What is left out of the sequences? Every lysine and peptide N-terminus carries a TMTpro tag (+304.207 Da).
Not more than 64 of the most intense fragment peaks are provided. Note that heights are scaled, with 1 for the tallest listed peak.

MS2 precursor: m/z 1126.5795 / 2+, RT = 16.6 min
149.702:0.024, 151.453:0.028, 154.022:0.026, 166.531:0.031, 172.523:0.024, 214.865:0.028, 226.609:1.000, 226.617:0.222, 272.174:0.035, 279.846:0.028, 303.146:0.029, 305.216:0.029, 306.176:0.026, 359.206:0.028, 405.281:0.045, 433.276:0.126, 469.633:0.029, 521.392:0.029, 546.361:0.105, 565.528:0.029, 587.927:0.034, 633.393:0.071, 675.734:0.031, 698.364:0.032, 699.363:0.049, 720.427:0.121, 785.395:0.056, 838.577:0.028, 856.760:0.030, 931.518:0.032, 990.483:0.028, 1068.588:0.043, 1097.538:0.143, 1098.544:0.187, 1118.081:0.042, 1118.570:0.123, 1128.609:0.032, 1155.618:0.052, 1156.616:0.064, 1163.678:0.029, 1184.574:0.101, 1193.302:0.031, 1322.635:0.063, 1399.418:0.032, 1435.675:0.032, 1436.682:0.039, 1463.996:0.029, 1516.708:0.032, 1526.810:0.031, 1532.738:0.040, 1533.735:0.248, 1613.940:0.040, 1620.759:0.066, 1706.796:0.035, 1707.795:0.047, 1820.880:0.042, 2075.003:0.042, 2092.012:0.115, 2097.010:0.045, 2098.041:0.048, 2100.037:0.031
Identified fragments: [(272.17, "y2"), (305.22, "whole tag"), (359.21, "y3"), (405.28, "a1"), (433.28, "b1"), (546.36, "b2"), (633.39, "b3"), (698.36, "y6"), (720.43, "b4"), (785.40, "y7"), (931.52, "b6"), (1068.59, "b7"), (1097.54, "y10"), (1098.54, "y10 13C"), (1155.62, "b8"), (1156.62, "b8 13C"), (1184.57, "y11"), (1435.68, "y13"), (1436.68, "y13 13C"), (1532.74, "y14"), (1706.80, "y16"), (1707.80, "y16 13C")]
Rank 1: QLSSPNHSPSQSPNQSPR - 0.99
PTMs: only the fixed ones
Calculated monoisotopic mass: 2251.1266 Da
Precursor mass error: +7.9 ppm
Explained intensity: 34%
Backbone bonds with an ion: 12 of 17
From protein: Formin-2 (Fmn2, Q9JL04)
Position in protein: 402-419
Species: Mus musculus
Observed mass: 2251.144 Da

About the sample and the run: Biological source: Mus musculus. Sample details: run type: fraction series; material: neocortex; fraction: basic pH fraction 54. The enzyme used for digestion was trypsin. Setup: Orbitrap Exploris 480, HCD.